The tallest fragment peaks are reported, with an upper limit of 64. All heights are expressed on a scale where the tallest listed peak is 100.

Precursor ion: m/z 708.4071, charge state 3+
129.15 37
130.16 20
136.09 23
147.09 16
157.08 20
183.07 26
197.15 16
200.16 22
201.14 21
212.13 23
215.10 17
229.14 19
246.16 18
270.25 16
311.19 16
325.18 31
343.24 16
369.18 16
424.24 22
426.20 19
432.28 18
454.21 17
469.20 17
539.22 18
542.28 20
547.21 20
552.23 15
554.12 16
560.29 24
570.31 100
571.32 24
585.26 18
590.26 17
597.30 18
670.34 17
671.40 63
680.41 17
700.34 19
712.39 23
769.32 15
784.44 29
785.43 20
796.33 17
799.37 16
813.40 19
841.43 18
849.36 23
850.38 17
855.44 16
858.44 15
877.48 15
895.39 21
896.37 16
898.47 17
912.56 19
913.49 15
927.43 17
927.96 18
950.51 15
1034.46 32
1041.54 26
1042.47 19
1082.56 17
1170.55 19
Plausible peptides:
1) LLQSLITESPQELAGAAIRL | 99%
Elemental formula: C94H163N25O30
Cleavages seen: 7 of 19
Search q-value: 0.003
Protein match: protein O-GlcNAc transferase (Tery_2387, Q112G9)
Residues: 301-320
Neutral mass: 2122.199 Da
Residues the ladder does not order: L1-S4, L5-T7, Q11-E12, A14-L20
Peak annotations:
m/z 424.24: b4-H2O
m/z 454.21: y4-H2O
m/z 570.31: y11²⁺
m/z 670.34: b12²⁺
m/z 671.40: y7
m/z 769.32: b7
m/z 784.44: y8
m/z 841.43: y16²⁺
m/z 898.47: b8
m/z 1041.54: y10
m/z 1042.47: y10 iso1
m/z 1082.56: b10

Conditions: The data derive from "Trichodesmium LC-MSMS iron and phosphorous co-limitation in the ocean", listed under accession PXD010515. Source species: Trichodesmium erythraeum IMS101. Sample details: strain: IMS101. Cleaved with trypsin. The peptides were measured on Orbitrap Fusion. MS2 resolution: low (0.5 m/z tolerance).